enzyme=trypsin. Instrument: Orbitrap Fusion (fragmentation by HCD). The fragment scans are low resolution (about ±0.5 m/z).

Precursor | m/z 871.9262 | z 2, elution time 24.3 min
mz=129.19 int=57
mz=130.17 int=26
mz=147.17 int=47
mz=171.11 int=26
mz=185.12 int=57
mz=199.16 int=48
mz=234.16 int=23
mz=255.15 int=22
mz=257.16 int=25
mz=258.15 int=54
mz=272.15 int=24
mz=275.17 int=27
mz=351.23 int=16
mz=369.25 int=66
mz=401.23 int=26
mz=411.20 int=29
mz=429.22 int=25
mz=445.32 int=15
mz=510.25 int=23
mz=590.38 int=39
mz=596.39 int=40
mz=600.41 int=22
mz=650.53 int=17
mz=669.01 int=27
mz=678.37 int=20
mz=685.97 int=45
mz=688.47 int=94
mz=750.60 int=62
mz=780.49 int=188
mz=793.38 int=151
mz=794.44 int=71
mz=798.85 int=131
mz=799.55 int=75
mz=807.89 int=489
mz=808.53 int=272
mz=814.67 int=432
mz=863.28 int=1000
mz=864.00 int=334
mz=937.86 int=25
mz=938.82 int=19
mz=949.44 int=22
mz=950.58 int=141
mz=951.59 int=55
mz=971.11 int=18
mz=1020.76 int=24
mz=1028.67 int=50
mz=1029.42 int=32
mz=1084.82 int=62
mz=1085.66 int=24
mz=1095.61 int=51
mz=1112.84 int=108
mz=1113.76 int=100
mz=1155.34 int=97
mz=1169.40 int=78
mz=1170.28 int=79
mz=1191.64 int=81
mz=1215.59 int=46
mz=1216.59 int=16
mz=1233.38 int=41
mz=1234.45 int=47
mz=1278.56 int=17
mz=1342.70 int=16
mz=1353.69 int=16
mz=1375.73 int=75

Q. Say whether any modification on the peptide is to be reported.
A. Negative.

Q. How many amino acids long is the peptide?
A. The peptide is 14 residues long.

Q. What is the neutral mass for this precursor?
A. 1741.838 Da [(m/z − 1.00728) × 2].

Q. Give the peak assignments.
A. 129.19: y1-H2O, 147.17: y1, 255.15: b2-NH3, 272.15: b2, 401.23: b3, 678.37: b5, 793.38: b6, 798.85: b13^2+, 814.67: y13^2+, 863.28: parent-H2O^2+, 949.44: b7, 950.58: y8, 951.59: y8 isotope, 1169.40: b9

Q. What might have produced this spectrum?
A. DRENYDRGYSNLLK
Match confidence: 0.99
Also possible: nothing close

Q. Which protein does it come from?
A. Probable ATP-dependent RNA helicase DDX5 (Ddx5, Q61656), residues 510 to 523.

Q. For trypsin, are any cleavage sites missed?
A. 2, after R2 and R7.